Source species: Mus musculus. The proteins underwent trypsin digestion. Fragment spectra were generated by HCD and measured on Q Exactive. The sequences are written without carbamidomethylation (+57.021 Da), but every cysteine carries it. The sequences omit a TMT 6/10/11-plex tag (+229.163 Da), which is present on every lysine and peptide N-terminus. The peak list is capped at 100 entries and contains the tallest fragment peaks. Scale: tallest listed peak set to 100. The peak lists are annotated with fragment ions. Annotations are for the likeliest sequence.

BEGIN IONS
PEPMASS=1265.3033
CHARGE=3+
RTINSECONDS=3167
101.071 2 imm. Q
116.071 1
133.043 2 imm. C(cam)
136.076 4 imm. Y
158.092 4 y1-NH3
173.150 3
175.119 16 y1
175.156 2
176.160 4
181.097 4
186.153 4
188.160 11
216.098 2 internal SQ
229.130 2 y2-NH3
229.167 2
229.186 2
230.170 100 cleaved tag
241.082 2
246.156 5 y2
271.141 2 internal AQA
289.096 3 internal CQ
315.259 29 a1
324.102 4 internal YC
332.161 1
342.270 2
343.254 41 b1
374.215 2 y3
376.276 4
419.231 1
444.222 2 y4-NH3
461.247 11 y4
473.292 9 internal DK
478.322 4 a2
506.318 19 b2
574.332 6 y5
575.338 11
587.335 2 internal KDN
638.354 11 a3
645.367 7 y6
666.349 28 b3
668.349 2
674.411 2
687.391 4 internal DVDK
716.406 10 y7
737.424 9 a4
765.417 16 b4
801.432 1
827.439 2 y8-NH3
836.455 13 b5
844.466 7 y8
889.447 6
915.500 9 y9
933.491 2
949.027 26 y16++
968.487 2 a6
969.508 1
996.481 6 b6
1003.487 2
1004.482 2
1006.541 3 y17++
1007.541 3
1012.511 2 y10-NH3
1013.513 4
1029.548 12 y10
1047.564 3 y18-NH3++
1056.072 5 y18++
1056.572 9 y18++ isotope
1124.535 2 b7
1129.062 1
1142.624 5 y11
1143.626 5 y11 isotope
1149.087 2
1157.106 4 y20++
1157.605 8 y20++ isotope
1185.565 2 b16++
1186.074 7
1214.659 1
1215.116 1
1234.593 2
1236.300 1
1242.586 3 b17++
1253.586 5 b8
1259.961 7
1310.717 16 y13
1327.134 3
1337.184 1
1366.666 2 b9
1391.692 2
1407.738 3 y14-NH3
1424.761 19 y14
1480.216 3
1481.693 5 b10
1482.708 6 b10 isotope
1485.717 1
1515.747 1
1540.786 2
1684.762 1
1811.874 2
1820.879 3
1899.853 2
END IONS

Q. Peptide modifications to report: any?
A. No modification to report.

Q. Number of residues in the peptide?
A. 30 amino acid residues.

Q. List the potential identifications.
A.
#1 IYCVACQELDSDVDKDNPALNAQAALSQAR, 0.99